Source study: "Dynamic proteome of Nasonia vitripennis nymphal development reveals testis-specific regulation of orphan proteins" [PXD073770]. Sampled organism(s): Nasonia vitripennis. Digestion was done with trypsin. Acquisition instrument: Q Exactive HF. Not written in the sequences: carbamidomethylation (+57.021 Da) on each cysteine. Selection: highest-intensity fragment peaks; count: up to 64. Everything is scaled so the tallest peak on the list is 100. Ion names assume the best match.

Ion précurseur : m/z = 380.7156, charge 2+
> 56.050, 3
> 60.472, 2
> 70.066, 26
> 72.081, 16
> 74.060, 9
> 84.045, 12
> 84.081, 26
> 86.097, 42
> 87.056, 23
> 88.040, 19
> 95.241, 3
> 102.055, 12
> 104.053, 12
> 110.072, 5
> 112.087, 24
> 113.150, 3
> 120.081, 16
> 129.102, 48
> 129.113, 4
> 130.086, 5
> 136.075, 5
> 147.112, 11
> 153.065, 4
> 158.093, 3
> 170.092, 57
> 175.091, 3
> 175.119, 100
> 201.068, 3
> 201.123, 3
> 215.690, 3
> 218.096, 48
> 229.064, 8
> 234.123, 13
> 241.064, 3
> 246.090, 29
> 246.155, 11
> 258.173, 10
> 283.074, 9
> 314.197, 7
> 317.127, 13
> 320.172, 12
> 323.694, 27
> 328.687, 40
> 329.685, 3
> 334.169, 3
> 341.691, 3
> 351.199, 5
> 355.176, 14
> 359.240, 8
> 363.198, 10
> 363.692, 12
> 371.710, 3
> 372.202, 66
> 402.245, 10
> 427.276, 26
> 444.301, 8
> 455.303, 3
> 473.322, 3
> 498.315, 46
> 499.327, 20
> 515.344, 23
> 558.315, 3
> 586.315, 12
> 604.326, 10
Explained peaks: 86.097 immonium L/I; 104.053 immonium M; 112.087 immonium R-NH3; 129.113 immonium R; 158.093 y1-NH3; 175.119 y1; 218.096 a3; 246.090 b3; 246.155 y2; 258.173 y4++; 359.240 y3; 371.710 precursor-H2O++; 372.202 precursor-NH3++; 498.315 y4-NH3; 515.344 y4; 558.315 a6; 586.315 b6
Rank 1: MGGRLAR (prob. 85%)
Modifications: none
Chemical formula: C30H57N13O8S
Calculated monoisotopic mass: 759.4174 Da
Precursor mass error: -1.0 ppm
Matched intensity: 43%
Cleavages seen: 4 of 6
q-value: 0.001
From protein: Uncharacterized protein (A0A7M7TAK6)
Position in protein: 549-555
Protein's organism: Nasonia vitripennis
Precursor neutral mass: 759.417 Da
Order not shown by the fragments: M1-G3